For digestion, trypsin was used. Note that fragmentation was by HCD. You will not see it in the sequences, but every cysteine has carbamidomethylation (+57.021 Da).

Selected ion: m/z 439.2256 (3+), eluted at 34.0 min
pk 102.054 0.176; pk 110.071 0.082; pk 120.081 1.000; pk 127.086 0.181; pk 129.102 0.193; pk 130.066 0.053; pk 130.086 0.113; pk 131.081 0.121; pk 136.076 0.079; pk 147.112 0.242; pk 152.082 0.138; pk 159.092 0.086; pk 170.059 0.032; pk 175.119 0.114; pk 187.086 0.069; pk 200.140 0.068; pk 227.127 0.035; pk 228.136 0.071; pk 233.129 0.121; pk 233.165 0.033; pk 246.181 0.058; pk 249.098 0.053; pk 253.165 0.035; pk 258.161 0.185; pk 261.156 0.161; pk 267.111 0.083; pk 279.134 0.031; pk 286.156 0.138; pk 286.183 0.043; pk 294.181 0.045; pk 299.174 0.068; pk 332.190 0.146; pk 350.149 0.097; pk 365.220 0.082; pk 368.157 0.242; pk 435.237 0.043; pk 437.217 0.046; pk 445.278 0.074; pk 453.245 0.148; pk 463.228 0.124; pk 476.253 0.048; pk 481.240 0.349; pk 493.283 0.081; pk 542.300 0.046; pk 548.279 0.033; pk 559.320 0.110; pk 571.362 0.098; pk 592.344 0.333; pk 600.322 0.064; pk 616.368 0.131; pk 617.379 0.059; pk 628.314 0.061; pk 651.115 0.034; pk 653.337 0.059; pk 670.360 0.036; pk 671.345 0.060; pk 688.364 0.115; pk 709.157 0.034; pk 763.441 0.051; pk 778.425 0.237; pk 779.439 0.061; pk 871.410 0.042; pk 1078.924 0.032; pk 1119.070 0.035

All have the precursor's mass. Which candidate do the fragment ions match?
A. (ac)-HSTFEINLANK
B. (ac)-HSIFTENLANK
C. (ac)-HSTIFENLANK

C

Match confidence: 0.99
Interpreted peaks:
imm E: 102.054
imm H: 110.071
imm F: 120.081
y1-H2O+: 129.102
y1-NH3+: 130.086
y2++: 131.081
y1+: 147.112
a1+: 152.082
internal-NL-CO: 200.140
internal-NL: 228.136
b2-H2O+: 249.098
y2+: 261.156
b2+: 267.111
internal-NLA: 299.174
y3+: 332.190
b3-H2O+: 350.149
b3+: 368.157
y4+: 445.278
a4+: 453.245
b4-H2O+: 463.228
b4+: 481.240
y5-NH3+: 542.300
y5+: 559.320
b5+: 628.314
y6-H2O+: 670.360
y6-NH3+: 671.345
y6+: 688.364
b7+: 871.410